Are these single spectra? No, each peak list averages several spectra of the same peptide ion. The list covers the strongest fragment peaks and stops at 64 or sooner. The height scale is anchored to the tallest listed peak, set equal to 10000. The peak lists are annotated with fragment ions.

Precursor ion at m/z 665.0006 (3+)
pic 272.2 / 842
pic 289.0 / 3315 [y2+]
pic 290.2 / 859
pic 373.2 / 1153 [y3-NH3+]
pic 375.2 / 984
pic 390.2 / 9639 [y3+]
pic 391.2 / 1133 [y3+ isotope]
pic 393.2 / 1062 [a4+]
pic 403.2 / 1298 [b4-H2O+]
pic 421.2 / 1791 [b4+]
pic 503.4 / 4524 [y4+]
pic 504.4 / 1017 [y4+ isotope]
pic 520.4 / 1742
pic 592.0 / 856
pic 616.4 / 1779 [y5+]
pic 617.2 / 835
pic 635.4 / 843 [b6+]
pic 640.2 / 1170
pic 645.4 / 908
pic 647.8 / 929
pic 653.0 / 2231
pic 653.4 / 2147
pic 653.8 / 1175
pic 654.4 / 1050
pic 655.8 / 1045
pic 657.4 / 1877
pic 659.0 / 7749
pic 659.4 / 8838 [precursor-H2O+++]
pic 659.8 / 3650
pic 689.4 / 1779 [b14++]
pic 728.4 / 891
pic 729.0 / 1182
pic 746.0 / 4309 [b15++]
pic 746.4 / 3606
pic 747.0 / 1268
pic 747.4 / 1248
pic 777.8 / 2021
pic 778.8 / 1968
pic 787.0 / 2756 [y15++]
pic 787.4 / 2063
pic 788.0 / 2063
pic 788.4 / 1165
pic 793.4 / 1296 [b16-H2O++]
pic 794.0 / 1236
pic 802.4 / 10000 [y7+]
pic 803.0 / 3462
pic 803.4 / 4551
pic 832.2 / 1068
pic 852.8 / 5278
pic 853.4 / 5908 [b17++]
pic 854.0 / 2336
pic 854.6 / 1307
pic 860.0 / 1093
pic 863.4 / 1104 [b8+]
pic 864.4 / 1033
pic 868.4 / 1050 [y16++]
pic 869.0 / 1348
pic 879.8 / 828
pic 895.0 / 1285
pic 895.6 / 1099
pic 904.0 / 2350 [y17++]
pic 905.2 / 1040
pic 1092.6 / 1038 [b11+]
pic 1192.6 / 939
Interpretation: ADAYVDDLSAAVDAILTNR - 99%
Mods: none
Theoretical neutral mass: 1991.9800 Da
Matched intensity: 47%
Bond coverage: 11 of 18
Protein: Phospholysine phosphohistidine inorganic pyrophosphate phosphatase (lhpp, A5PLK2)
Protein positions: 252-270
Protein's organism: Danio rerio
Residues whose order the peaks leave open: A1-D2, V5-D6, D7-L8, S9-A11, D13-A14, N18-R19

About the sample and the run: This one is from Danio rerio. Acquired with CID fragmentation. The fragment scans are low resolution (about ±0.5 m/z).